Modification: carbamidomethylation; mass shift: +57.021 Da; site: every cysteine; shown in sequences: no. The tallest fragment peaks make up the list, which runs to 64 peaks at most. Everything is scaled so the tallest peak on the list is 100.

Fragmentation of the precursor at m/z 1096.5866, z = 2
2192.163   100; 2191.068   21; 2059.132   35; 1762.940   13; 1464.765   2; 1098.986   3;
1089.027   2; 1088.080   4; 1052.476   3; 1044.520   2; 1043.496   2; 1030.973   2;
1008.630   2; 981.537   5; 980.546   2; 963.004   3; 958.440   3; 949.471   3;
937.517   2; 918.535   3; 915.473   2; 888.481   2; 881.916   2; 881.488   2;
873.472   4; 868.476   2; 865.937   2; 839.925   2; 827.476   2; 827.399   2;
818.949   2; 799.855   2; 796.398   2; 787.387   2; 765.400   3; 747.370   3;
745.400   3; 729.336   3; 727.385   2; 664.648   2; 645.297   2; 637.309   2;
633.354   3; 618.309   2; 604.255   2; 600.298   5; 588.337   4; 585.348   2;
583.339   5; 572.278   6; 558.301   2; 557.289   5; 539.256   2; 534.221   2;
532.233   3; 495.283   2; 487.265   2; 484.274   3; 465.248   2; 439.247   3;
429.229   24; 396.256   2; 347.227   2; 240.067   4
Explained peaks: y4 = 429.23 | y5 +Q = 557.29 | y7 +GL = 727.39 | b5 = 572.28 | b18^2 = 980.55 | b19 +V = 2059.13 | b7-NH3 = 765.40 | b16-H2O^2 = 873.47 | precursor-NH3^2 = 1088.08 | precursor = 2192.16
Leading candidate: LWTNGPIADKLQQGLQPVVD (confidence 45%)
Observed mass: 2191.159 Da

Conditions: Digestion of the proteins employed trypsin.